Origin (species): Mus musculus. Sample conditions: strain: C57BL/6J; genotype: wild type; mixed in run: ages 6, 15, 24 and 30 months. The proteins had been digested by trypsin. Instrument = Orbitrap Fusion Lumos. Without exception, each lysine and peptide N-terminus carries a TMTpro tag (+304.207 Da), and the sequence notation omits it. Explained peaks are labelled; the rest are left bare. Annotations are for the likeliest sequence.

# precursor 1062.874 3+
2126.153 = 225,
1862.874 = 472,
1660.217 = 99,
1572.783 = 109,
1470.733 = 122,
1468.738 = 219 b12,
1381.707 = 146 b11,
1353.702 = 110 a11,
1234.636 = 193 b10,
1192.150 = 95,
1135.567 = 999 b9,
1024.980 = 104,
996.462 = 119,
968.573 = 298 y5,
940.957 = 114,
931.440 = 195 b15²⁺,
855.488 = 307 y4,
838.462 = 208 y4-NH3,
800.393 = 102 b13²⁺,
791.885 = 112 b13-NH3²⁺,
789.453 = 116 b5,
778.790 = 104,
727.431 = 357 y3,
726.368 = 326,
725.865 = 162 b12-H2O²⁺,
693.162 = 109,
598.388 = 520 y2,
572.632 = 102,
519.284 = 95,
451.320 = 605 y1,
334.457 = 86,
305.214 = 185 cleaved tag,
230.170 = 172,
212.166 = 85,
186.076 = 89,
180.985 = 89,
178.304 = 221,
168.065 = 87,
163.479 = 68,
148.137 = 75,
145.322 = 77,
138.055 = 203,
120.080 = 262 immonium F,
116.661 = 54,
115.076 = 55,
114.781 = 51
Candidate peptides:
1) RAGAEGSSN[Deamidated]VFSMFDQTQIQEFK: 95%
Modifications: deamidation on N9; Intensity explained: 59%; Bonds covered: 12 of 22; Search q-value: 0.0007; From protein: Myosin regulatory light chain 11 (Myl11, P97457); Neutral mass: 3185.600 Da; Order not fixed by the main ion series: R1-E5, G6-N9, F14-D15, Q16-Q18